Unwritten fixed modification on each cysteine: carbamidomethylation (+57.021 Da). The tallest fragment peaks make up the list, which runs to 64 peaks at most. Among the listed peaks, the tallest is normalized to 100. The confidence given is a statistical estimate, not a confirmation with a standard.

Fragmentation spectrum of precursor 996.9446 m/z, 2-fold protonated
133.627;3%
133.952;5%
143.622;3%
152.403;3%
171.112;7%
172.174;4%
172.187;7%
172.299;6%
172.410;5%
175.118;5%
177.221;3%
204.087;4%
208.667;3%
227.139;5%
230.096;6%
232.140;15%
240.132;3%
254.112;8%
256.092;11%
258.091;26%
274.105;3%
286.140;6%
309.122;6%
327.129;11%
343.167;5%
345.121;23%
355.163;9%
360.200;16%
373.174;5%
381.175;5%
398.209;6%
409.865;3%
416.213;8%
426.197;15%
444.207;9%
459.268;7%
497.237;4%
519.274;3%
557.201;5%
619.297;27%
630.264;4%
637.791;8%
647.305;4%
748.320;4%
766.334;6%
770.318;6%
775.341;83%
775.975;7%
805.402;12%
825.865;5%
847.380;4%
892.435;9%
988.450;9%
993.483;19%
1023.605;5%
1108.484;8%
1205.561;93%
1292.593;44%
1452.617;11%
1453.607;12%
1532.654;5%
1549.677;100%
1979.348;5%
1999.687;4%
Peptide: VADGTPCSPDTSSVCVQGR - 0.99
Theoretical neutral mass: 1991.8677 Da
Error: +3.5 ppm
Explained intensity: 77%
Backbone bonds with an ion: 15 of 18
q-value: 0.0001
Assigned peaks: 175.12 is y1; 232.14 is y2; 360.20 is y3; 459.27 is y4; 619.30 is y5; 805.40 is y7; 892.44 is y8; 993.48 is y9; 497.24 is y9++; 1205.56 is y11; 1292.59 is y12; 1452.62 is y13; 1549.68 is y14; 775.34 is y14++; 825.87 is y15++; 171.11 is b2; 286.14 is b3; 343.17 is b4; 444.21 is b5; 637.79 is y12-H2O++; 1532.65 is y14-NH3; 766.33 is y14-H2O++; 426.20 is b5-H2O; 770.32 is b8-H2O; 416.21 is a5; 230.10 is PC-CO internal; 256.09 is DGT-H2O internal; 258.09 is PC internal; 274.11 is DGT internal; 345.12 is PCS internal; 557.20 is PCSPD internal

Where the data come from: Derived from Mus musculus. Proteins were proteolysed with trypsin. Instrument used: Q Exactive. Fragmentation used: HCD.